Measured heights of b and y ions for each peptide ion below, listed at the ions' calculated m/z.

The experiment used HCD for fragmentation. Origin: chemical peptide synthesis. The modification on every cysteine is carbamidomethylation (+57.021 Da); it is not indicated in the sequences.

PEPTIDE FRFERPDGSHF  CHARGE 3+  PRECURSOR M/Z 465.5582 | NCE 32
166.09 55 y1
303.15 9 y2
304.18 6 b2
330.14 4 y6²⁺
368.70 14 b5²⁺
408.19 2 y7²⁺
447.20 8 y4
451.25 2 b3
472.71 2 y8²⁺
474.74 63 b7²⁺
503.25 17 b8²⁺
546.76 100 b9²⁺
562.23 2 y5
580.29 8 b4
615.29 52 b10²⁺
624.30 11 y10²⁺
659.28 8 y6

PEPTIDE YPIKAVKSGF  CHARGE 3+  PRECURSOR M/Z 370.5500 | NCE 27
166.09 11 y1
223.11 4 y2
251.65 1 b4²⁺
261.12 3 b2
304.67 1 y6²⁺
310.14 2 y3
368.72 19 y7²⁺
374.21 1 b3
400.76 3 b7²⁺
425.26 13 y8²⁺
438.23 18 y4
444.27 1 b8²⁺
472.78 2 b9²⁺
473.79 100 y9²⁺
502.30 4 b4
537.30 12 y5
573.34 1 b5
608.34 31 y6
672.41 1 b6
736.44 55 y7
800.50 1 b7
849.52 8 y8

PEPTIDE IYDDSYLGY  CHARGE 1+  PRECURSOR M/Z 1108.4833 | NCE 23
239.10 1 y2
352.19 4 y3
392.18 4 b3
507.21 12 b4
515.25 10 y4
594.24 35 b5
602.28 4 y5
757.30 100 b6
832.34 5 y7
870.39 86 b7
927.41 49 b8
995.40 2 y8

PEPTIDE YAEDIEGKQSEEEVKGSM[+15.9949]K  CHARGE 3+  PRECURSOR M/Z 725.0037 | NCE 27
147.11 6 y1
235.11 78 b2
294.15 3 y2
333.19 8 y6²⁺
364.15 22 b3
397.71 3 y7²⁺
438.20 18 y4
462.23 15 y8²⁺
479.18 31 b4
517.74 3 b9²⁺
526.75 2 y9²⁺
561.26 2 b10²⁺
566.30 20 y5
570.27 6 y10²⁺
592.26 15 b5
625.78 6 b11²⁺
634.30 9 y11²⁺
665.37 12 y6
690.30 5 b12²⁺
698.34 12 y12²⁺
721.30 14 b6
726.85 61 y13²⁺
754.82 9 b13²⁺
791.37 76 y14²⁺
794.41 10 y7
804.36 3 b14²⁺
847.92 40 y15²⁺
868.40 3 b15²⁺
896.92 12 b16²⁺
905.43 62 y16²⁺
906.42 31 b8
923.45 10 y8
940.43 3 b17²⁺
969.95 100 y17²⁺
1005.47 34 y18²⁺
1013.95 4 b18²⁺
1034.48 4 b9
1052.49 3 y9
1121.51 2 b10
1139.52 6 y10
1250.55 6 b11
1267.58 2 y11
1379.60 3 b12

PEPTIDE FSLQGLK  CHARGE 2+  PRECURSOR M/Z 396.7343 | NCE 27
147.11 7 y1
235.11 15 b2
260.20 3 y2
279.68 2 y5²⁺
317.22 17 y3
323.20 1 y6²⁺
348.19 1 b3
445.28 13 y4
533.27 1 b5
558.36 55 y5
645.39 100 y6

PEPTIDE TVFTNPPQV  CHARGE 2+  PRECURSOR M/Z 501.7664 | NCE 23
118.09 28 y1
201.12 42 b2
246.14 11 y2
343.20 6 y3
348.19 9 b3
440.25 100 y4
554.29 12 y5
563.28 11 b5
757.39 17 b7
802.41 19 y7
885.45 15 b8

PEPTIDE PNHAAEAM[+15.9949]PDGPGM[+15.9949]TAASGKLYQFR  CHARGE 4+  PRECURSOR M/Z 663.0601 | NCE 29
175.12 5 y1
212.10 4 b2
246.12 2 b5²⁺
310.64 6 b6²⁺
322.19 2 y2
346.16 55 b7²⁺
349.16 6 b3
419.68 49 b8²⁺
450.25 5 y3
491.24 8 b5
499.77 2 y8²⁺
514.93 15 y14³⁺
525.72 7 b10²⁺
533.94 6 y15³⁺
535.29 2 y9²⁺
554.23 1 b11²⁺
570.81 2 y10²⁺
604.63 68 y17³⁺
613.31 10 y4
620.28 19 b6
653.64 4 y18³⁺
691.32 52 b7
694.85 3 y12²⁺
723.36 7 y13²⁺
726.39 9 y5
771.89 27 y14²⁺
800.40 52 y15²⁺
838.35 32 b8
857.91 11 y16²⁺
906.44 100 y17²⁺
911.51 5 y7
998.54 6 y8
1069.58 5 y9
1107.45 3 b11
1140.62 3 y10
1241.66 3 y11

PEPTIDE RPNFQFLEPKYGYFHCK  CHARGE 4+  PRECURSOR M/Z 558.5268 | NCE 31
147.11 44 y1
254.16 23 b2
258.14 12 b4²⁺
307.14 23 y2
322.17 8 b5²⁺
368.20 46 b3
395.70 6 b6²⁺
400.53 5 y9³⁺
444.20 21 y3
515.27 35 b4
551.76 7 y8²⁺
600.29 100 y9²⁺
643.33 58 b5
664.81 6 y10²⁺
721.35 27 y11²⁺
739.38 23 b12²⁺
790.40 38 b6
794.88 19 y12²⁺
811.36 13 y6
903.48 7 b7
974.42 26 y7
1032.53 9 b8
1199.57 14 y9

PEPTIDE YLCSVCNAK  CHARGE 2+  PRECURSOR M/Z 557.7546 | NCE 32
147.11 4 y1
218.15 3 y2
277.15 22 b2
296.15 1 y5²⁺
332.19 9 y3
419.68 16 y7²⁺
437.19 6 b3
476.22 4 y8²⁺
492.22 25 y4
524.22 1 b4
591.29 15 y5
678.32 45 y6
783.32 1 b6
838.35 100 y7
951.44 13 y8